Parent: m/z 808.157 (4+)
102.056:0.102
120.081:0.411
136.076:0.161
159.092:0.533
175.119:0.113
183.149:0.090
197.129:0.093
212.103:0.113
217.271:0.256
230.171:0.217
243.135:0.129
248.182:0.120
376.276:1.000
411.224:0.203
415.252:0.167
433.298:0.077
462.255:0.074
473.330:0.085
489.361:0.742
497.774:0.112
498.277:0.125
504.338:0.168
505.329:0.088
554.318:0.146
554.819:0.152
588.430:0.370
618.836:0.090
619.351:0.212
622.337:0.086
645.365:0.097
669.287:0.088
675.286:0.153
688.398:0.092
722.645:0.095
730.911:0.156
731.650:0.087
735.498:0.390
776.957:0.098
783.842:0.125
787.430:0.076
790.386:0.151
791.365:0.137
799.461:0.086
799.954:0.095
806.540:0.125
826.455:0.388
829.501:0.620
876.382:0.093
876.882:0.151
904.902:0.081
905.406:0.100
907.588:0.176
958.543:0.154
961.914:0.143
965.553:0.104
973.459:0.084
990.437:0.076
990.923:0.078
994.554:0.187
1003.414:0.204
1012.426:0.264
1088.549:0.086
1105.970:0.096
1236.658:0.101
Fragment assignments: 120.081 = imm(F), 136.076 = imm(Y), 159.092 = imm(W), 230.171 = intact tag, 376.276 = y1, 489.361 = y2, 588.430 = y3, 735.498 = y4, 783.842 = b13++, 806.540 = y5, 876.382 = b15++, 876.882 = b15++ isotope, 904.902 = b16++, 905.406 = b16++ isotope, 907.588 = y6, 961.914 = b17++, 1012.426 = b18++
Top candidate: (tmt)-DGSYSAFGDHN(deam)GQGQGNTWLTAFVLK(tmt) (prob. 0.75)
Measured neutral mass: 3228.599 Da

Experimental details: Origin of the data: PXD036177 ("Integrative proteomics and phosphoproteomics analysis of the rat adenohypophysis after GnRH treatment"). organism=Rattus norvegicus. Adenohypophysis lysed in 8 M urea, reduced, alkylated, trypsin digested, TMT labelled, high-pH reverse-phase fractionated, IMAC phosphopeptide enrichment; EASY-nLC 1200 nanoLC coupled to Q Exactive HF-X, DDA, MaxQuant. Conditions of this sample: material: adenohypophysis; multiplexed conditions: negative control and GnRH (gonadorelin) treated. Proteolysis was carried out with trypsin. The peptide ions were fragmented by HCD.